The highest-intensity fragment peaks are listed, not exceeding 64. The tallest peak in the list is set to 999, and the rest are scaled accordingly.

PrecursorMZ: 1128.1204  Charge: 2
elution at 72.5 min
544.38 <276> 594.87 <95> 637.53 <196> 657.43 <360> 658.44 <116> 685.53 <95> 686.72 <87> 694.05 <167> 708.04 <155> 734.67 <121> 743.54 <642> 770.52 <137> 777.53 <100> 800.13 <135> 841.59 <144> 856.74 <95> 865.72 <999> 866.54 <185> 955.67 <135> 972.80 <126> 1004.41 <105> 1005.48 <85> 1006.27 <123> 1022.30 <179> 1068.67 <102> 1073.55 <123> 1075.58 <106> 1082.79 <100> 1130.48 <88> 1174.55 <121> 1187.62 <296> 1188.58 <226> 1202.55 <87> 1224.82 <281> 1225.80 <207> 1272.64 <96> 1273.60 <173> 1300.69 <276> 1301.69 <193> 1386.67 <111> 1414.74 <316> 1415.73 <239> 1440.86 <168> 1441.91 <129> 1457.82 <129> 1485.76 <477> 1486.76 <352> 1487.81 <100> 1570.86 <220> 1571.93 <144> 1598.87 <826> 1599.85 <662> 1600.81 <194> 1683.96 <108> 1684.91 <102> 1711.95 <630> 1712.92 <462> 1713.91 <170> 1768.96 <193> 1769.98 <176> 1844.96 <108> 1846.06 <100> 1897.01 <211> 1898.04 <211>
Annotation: {"y5": 544.38, "y6": 657.43, "y7": 770.52, "y8": 841.59, "y9": 955.67, "y10": 1068.67, "y11": 1224.82, "y13": 1440.86, "y15++": 865.72, "y16": 1844.96, "y17++": 972.80, "y18++": 1022.30, "b10": 1187.62, "b11": 1300.69, "b12": 1414.74, "b12++": 708.04, "b13": 1485.76, "b13++": 743.54, "b14": 1598.87, "b14++": 800.13, "b15": 1711.95, "b16": 1768.96, "b17": 1897.01, "a13": 1457.82, "a14": 1570.86, "a15": 1683.96, "b15++ or y15-H2O++": 856.74, "b10 isotope": 1188.58, "y11 isotope": 1225.80, "b11 isotope": 1301.69, "b12 isotope": 1415.73, "y13 isotope": 1441.91, "b13 isotope": 1486.76, "b14 isotope": 1599.85, "b15 isotope": 1712.92, "b16 isotope": 1769.98, "y16 isotope": 1846.06, "b17 isotope": 1898.04}
Proposed sequence: LVVVDC[+57.0215]ESERLNAILGQIVK
Probability correct: 99%
PTMs: carbamidomethylation on C6
Theoretical neutral mass: 2254.2355 Da
Mass error: -4.1 ppm
Bonds covered: 14 of 19

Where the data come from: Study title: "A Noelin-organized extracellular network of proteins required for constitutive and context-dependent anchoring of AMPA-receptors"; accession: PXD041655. Organisms in this study: Mus musculus and Rattus norvegicus. The sample: method: Orbitrap Elite, nanoLC-MS/MS, CID top-10, positive; genotype: wild type; treatment: affinity purification with anti-GluA1-4 antibody mix. Proteolytic enzyme: trypsin. Ions fragmented via CID. Fragment tolerance: 0.5 m/z.